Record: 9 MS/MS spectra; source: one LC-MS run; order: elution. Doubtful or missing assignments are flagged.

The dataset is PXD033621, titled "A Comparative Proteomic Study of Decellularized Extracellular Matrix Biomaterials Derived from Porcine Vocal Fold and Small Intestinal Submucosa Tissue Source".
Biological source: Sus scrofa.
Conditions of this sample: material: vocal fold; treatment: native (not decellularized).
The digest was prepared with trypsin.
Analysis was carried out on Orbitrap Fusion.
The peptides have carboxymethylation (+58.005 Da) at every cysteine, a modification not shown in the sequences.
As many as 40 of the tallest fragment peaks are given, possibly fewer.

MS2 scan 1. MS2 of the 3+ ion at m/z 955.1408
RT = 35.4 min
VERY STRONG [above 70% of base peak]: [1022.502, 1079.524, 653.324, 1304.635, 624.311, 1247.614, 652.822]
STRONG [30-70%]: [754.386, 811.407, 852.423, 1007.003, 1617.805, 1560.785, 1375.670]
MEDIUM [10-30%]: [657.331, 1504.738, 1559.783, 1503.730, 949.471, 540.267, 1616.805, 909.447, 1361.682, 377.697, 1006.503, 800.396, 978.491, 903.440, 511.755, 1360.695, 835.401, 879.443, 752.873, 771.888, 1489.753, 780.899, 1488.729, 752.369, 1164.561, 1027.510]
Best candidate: TRVTLEECEKIQAFDPELWVWGR, 0.60
Matched peaks: y10 (1304.635); y10(2+) (652.822); y11 (1375.670); y12 (1503.730); y12(2+) (752.369); y13 (1616.805); b12 (1488.729); b13 (1559.783); y13-17(2+) (800.396); precursor-17(3+) (949.471); internal-PELWVW (811.407); y10(2+) 13C (653.324); y12(2+) 13C (752.873); y12 13C (1504.738); b13 13C (1560.785); y13 13C (1617.805)

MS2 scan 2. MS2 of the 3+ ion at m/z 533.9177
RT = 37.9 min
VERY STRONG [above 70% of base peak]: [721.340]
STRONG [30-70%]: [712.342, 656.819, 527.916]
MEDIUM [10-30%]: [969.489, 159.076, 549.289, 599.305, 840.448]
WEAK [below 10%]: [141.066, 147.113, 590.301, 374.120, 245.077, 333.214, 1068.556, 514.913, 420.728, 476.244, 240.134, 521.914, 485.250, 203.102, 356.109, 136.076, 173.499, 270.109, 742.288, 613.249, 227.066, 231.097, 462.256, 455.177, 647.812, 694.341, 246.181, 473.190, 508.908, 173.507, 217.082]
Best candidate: GTEDEVEKYSESVK, 0.99
Share of listed intensity explained: 81%
Matched peaks: y1 (147.113); y2 (246.181); y3 (333.214); y4 (462.256); y5 (549.289); y7 (840.448); y7(2+) (420.728); y8 (969.489); y8(2+) (485.250); y9 (1068.556); y10(2+) (599.305); y11(2+) (656.819); y12(2+) (721.340); y13(3+) (514.913); b2 (159.076); y6-18 (694.341); y8-18(2+) (476.244); y10-18(2+) (590.301); y11-18(2+) (647.812); b2-18 (141.066); b3-18 (270.109); b6-18 (613.249); b7-18 (742.288); precursor-18(3+) (527.916); internal-TE-28 (203.102); internal-SE (217.082); internal-ED-18 (227.066); internal-TE (231.097); internal-ED (245.077); internal-EDE-18 (356.109); internal-EDE (374.120); internal-EDEV (473.190); immonium Y (136.076)

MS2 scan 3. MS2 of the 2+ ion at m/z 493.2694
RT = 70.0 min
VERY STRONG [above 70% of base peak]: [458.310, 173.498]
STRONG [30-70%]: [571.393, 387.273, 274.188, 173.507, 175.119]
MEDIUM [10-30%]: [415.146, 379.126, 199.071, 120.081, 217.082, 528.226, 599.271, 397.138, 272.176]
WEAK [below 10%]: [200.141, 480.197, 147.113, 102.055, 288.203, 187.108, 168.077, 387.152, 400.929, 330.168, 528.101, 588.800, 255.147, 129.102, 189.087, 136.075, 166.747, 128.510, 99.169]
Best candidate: (-17.03)-QSSELALVR, 0.99
Share of listed intensity explained: 62%
Matched peaks: y1 (175.119); y2 (274.188); y3 (387.273); y4 (458.310); y5 (571.393); b2 (199.071); b4 (415.146); b5 (528.226); b6 (599.271); b4-18 (397.138); a4 (387.152); internal-SE-28 (189.087); internal-SE (217.082); internal-SEL (330.168); immonium E (102.055)

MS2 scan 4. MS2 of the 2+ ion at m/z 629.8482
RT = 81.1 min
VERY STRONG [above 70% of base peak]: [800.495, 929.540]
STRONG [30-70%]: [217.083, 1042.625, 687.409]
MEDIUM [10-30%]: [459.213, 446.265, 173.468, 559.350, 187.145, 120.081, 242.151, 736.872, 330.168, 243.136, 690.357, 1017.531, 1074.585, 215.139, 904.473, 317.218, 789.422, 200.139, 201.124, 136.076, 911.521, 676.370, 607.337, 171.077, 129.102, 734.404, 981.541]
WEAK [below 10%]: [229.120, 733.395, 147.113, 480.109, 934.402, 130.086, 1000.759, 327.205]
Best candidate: TDLELQIEGLK, 0.99
Share of listed intensity explained: 65%
Matched peaks: y1 (147.113); y3 (317.218); y4 (446.265); y5 (559.350); y6 (687.409); y7 (800.495); y8 (929.540); y9 (1042.625); b2 (217.083); b3 (330.168); b4 (459.213); y1-18 (129.102); y1-17 (130.086); y8-18 (911.521); internal-DL-28 (201.124); internal-LE-28 (215.139); internal-DL (229.120); internal-LQ (242.151); internal-LE (243.136)

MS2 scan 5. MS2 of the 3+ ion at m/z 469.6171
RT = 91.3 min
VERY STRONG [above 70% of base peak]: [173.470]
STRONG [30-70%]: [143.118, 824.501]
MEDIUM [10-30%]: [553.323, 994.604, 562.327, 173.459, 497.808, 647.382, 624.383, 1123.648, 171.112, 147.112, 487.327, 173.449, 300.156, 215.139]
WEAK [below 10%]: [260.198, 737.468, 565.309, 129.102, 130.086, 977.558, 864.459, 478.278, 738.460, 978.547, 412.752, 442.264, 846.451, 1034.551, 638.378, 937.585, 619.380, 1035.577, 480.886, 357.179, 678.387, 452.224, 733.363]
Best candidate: LGIEGLSLHNILK, 0.99
Share of listed intensity explained: 63%
Matched peaks: y1 (147.112); y2 (260.198); y4 (487.327); y5 (624.383); y6 (737.468); y7 (824.501); y7(2+) (412.752); y8 (937.585); y9 (994.604); y9(2+) (497.808); y10 (1123.648); y10(2+) (562.327); y12(2+) (647.382); b2 (171.112); b10 (1034.551); y1-18 (129.102); y1-17 (130.086); y10-18(2+) (553.323); y12-18(2+) (638.378); a2 (143.118); internal-GIE (300.156); internal-GIEG (357.179); internal-SLHN (452.224); internal-LHNI (478.278)

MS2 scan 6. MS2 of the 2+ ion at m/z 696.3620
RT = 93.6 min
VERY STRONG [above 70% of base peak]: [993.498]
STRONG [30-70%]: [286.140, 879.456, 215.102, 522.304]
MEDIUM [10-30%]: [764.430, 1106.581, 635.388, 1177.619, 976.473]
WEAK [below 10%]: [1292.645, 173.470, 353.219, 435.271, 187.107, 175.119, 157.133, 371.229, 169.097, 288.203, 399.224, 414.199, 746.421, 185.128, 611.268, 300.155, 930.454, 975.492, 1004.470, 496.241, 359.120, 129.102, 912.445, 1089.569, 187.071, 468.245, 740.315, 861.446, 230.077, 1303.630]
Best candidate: VDALNDEISFLR, 0.99
Share of listed intensity explained: 92%
Matched peaks: y1 (175.119); y2 (288.203); y3 (435.271); y4 (522.304); y5 (635.388); y6 (764.430); y7 (879.456); y8 (993.498); y9 (1106.581); y10 (1177.619); y11 (1292.645); b2 (215.102); b3 (286.140); b4 (399.224); y6-18 (746.421); y7-18 (861.446); y8-18 (975.492); y8-17 (976.473); b5-17 (496.241); b6-17 (611.268); b7-17 (740.315); a2 (187.107); a4 (371.229); internal-AL-28 (157.133); internal-AL (185.128); internal-DA (187.071); internal-ND (230.077); internal-DAL (300.155); internal-NDE (359.120); internal-DALN (414.199)

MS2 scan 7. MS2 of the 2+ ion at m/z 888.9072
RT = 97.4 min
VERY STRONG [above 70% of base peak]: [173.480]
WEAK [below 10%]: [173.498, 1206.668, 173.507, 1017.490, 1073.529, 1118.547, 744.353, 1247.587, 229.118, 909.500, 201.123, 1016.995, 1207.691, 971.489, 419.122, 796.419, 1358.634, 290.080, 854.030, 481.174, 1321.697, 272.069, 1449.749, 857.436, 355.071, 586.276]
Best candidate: ANDTQEFNLSAYFEK, 0.90
Share of listed intensity explained: 5%
Matched peaks: y6 (744.353); y7 (857.436); y9 (1118.547); y10 (1247.587)

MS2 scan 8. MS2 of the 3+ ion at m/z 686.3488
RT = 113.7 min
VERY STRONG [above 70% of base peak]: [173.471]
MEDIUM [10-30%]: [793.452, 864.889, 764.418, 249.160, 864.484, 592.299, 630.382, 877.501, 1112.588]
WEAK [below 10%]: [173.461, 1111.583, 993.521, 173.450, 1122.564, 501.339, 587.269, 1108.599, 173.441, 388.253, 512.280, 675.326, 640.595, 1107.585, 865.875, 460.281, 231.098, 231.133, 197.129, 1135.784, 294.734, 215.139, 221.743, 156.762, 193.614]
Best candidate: YITDVLTEEEAYEILQK, 0.99
Share of listed intensity explained: 28%
Matched peaks: y3 (388.253); y4 (501.339); y5 (630.382); y6 (793.452); y7 (864.484); y8 (993.521); y9 (1122.564); b5 (592.299); a2 (249.160)

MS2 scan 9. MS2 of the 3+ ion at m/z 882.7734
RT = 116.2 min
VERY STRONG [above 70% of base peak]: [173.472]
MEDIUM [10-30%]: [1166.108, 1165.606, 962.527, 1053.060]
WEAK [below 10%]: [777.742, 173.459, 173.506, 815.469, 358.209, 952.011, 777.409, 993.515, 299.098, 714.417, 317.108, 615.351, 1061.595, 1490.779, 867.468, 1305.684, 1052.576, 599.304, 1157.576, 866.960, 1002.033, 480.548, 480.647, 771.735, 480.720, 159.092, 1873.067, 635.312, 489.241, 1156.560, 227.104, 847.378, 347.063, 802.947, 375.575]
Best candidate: GGSDPETTGIQIWNEVFTVEKPGGK, 0.90
Share of listed intensity explained: 37%
Matched peaks: y4 (358.209); y6 (615.351); y7 (714.417); y8 (815.469); y9 (962.527); y10 (1061.595); y13 (1490.779); y18(2+) (1002.033); y19(2+) (1052.576); y21(2+) (1165.606); b4 (317.108); b12 (1156.560); y18-17(2+) (993.515); b4-18 (299.098); internal-PETTGI (599.304); immonium W (159.092); y21(2+) 13C (1166.108)